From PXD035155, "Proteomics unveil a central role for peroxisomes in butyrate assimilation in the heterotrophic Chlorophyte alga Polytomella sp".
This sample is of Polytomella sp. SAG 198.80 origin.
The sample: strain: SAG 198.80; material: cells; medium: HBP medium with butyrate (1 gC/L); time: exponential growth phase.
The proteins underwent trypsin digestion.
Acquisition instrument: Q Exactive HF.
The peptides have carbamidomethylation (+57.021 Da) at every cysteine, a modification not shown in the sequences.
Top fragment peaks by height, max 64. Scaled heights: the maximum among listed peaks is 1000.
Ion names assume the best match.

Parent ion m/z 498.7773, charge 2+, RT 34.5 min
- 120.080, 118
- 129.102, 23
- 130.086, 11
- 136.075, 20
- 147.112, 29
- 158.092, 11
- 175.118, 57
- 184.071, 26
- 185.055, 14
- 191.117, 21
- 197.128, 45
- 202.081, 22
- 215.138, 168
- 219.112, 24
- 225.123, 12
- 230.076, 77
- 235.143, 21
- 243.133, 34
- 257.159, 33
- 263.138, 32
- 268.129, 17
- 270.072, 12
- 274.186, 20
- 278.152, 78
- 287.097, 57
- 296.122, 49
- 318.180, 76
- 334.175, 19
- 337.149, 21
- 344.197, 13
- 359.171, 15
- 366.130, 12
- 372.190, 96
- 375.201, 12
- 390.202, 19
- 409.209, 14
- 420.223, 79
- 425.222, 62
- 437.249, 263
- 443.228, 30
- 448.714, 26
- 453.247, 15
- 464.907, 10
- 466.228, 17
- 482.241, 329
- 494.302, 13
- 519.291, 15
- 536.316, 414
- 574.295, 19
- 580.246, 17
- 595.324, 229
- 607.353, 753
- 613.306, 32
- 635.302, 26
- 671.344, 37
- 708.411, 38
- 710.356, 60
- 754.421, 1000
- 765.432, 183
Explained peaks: 175.12 is y1+ +R | 274.19 is y2+ +V | 437.25 is y3+ +Y | 536.32 is y4+ +V | 607.35 is y5+ +A | 754.42 is y6+ +F | 243.13 is b2+ +EL | 390.20 is b3+ +F | 158.09 is y1-NH3+ | 257.16 is y2-NH3+ | 420.22 is y3-NH3+ | 519.29 is y4-NH3+ | 225.12 is b2-H2O+ | 372.19 is b3-H2O+ | 443.23 is b4-H2O+ | 215.14 is a2+ | 191.12 is internal-FA-CO | 219.11 is internal-FA | 235.14 is internal-VY-CO | 263.14 is internal-VY | 318.18 is internal-FAV | 334.18 is internal-AVY | 120.08 is F immonium | 136.08 is Y immonium
Peptide call: ELFAVYVR
P(correct): 99%
PTMs: none
Chemical formula: C48H73N11O12
Precursor mass error: -4.0 ppm
Matched intensity: 67%
Cleavages seen: 6 of 7
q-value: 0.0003
Measured neutral mass: 995.540 Da
Order not fixed by the main ion series: E1-L2